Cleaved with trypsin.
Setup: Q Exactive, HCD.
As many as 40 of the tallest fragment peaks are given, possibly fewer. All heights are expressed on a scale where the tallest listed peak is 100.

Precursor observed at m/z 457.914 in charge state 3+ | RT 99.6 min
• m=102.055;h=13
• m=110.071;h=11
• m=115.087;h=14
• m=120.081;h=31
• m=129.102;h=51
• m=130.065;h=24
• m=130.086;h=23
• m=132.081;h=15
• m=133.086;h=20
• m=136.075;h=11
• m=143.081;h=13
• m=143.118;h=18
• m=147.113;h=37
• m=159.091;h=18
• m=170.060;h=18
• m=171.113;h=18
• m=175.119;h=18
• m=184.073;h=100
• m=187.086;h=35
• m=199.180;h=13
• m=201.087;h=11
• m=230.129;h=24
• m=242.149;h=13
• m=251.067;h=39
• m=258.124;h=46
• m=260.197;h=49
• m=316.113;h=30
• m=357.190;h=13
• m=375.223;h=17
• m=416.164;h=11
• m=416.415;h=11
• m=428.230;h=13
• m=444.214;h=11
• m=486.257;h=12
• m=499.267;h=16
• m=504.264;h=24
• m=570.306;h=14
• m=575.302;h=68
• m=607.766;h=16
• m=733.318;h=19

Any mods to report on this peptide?
No, nothing to report.

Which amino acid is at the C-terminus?
Lysine [K].

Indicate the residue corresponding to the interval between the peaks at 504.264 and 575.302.
The gap comes to 71.038. The residue that fits is alanine (A), residue mass 71.037.

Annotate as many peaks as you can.
ion	m/z
y1 +K	147.113
y2 +L	260.197
y3 +D	375.223
y4 +E	504.264
y5 +A	575.302
b2 +AW	258.124
b3 +V	357.190
b4 +A	428.230
b5 +A	499.267
b6 +A	570.306
y1-H2O	129.102
y1-NH3	130.086
y4-H2O	486.257
a2	230.129
internal-VAA	242.149
internal-AED	316.113
imm(E)	102.055
imm(W)	159.091

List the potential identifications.
AWVAAANIAEDLK (high)

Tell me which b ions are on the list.
b2, b3, b4, b5 and b6.

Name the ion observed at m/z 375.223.
m/z 375.223 = y3; the last 3 residues (DLK), charge 1+.

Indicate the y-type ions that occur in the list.
y1, y2, y3, y4 and y5.